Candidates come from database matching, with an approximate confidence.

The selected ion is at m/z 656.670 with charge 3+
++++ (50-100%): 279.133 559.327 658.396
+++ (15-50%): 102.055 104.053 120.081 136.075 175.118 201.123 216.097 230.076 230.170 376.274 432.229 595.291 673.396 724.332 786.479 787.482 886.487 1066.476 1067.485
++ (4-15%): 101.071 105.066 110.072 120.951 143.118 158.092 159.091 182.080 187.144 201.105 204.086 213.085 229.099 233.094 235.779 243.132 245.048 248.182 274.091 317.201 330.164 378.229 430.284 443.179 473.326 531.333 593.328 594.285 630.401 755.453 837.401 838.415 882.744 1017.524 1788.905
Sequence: (+229.16)-TVEVPMMTLDLETPY 99%
Mods: a TMT 6/10/11-plex tag on the N-terminus
Formula: C85[13C]4H143N16[15N]O28S2
Cleavages seen: 8 of 14
Measured neutral mass: 1966.988 Da
Peak annotations: 102.055 [imm. E], 104.053 [imm. M], 136.075 [imm. Y], 182.080 [y1], 230.170 [cleaved tag], 279.133 [y2], 330.164 [int TLD], 430.284 [b2], 531.333 [a3], 559.327 [b3], 630.401 [a4], 658.396 [b4], 755.453 [b5], 886.487 [b6], 1017.524 [b7]

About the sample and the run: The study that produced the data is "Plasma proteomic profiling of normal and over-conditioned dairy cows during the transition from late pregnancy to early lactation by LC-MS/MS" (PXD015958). The sample analysed here came from Bos taurus. The study asks how the plasma proteome of dairy cows changes during the transition from late pregnancy to early lactation, and whether it differs between over-conditioned (high body condition score) and normal cows. Plasma from 5 cows per group at days -49, +7 and +21 relative to calving was measured by TMT 10plex quantitative proteomics, with a pooled internal standard in each plex. Recorded for this sample: strain: Holstein; material: blood plasma. The protein sample was treated with trypsin for digestion. Data acquired on Q Exactive Plus.